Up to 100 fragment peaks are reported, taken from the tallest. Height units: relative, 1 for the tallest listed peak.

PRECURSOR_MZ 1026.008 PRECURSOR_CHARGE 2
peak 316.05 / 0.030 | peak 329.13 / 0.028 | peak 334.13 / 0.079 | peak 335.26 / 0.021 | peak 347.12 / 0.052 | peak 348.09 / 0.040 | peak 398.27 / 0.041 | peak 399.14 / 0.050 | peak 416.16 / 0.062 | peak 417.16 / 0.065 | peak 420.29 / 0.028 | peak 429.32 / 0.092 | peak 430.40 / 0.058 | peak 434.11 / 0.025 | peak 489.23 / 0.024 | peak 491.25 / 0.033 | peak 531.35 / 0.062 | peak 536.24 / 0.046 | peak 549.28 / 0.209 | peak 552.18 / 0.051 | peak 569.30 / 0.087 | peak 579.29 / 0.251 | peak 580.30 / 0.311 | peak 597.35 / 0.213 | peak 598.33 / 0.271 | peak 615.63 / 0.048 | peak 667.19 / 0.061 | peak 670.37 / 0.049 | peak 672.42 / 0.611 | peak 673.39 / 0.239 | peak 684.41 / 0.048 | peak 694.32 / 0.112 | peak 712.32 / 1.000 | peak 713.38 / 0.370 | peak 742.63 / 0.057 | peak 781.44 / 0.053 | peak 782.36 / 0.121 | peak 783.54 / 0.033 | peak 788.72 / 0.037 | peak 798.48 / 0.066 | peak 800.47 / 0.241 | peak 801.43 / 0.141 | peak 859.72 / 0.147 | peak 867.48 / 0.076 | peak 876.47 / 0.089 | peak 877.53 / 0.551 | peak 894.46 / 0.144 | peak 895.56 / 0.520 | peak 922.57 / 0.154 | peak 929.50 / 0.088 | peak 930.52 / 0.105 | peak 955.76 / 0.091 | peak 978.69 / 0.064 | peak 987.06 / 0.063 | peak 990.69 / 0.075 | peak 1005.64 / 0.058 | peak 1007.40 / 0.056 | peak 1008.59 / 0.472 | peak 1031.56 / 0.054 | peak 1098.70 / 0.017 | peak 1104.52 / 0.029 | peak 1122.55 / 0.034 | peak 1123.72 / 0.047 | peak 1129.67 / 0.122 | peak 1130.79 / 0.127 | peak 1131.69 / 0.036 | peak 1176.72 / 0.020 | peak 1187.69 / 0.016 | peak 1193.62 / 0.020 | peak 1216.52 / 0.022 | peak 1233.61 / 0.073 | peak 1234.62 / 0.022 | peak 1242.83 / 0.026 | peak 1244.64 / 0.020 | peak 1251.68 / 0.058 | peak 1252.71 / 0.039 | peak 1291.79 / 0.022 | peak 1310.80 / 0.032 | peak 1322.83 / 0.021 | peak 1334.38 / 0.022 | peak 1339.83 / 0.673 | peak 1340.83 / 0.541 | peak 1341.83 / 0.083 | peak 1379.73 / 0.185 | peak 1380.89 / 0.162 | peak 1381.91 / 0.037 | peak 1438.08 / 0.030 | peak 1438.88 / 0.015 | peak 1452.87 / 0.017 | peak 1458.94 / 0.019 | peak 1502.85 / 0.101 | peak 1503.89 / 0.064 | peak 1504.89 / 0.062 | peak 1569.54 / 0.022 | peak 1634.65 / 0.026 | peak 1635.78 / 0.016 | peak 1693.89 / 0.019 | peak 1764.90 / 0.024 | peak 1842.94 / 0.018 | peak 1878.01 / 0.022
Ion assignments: y3 417.16, y6 672.42, y7 800.47, y8 929.50, y10 1129.67, y11 1242.83, y12 1339.83, y13 1502.85, y15(2+) 859.72, b2 334.13, b4 549.28, b5 712.32, b7 922.57, b9 1122.55, b10 1251.68, b11 1379.73, y12-NH3 1322.83, b4-H2O 531.35, b5-H2O 694.32, b9-H2O 1104.52, b10-H2O 1233.61, a5 684.41, a6 781.44, a7 894.46, y6 isotope 673.39, b5 isotope 713.38, y7 isotope 801.43, b10 isotope 1252.71, y12 isotope 1340.83, b11 isotope 1380.89, y13 isotope 1503.89
Leading candidate: [+57.0215]-FESQYPIVTEQPSAEIR - more likely than not

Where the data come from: The biological source of the sample is Saccharomyces cerevisiae. The study asks whether the histone H3K4 methyltransferase complex SET1C/COMPASS interacts with and methylates the SWI/SNF remodeler subunit Snf2 in vivo. GFP-tagged Snf2 was affinity-purified with GFP nanobodies from wild-type and set1 deletion yeast strains (three biological replicates each, plus untagged controls), and co-purifying proteins and modifications were identified by LC-MS/MS. The sample: material: Snf2-GFP affinity purification; extract: GFP nanobody pull-down, in-gel trypsin digest. Digest: trypsin. Instrument: Orbitrap Fusion. Low-resolution MS/MS; allow 0.5 m/z on fragment masses.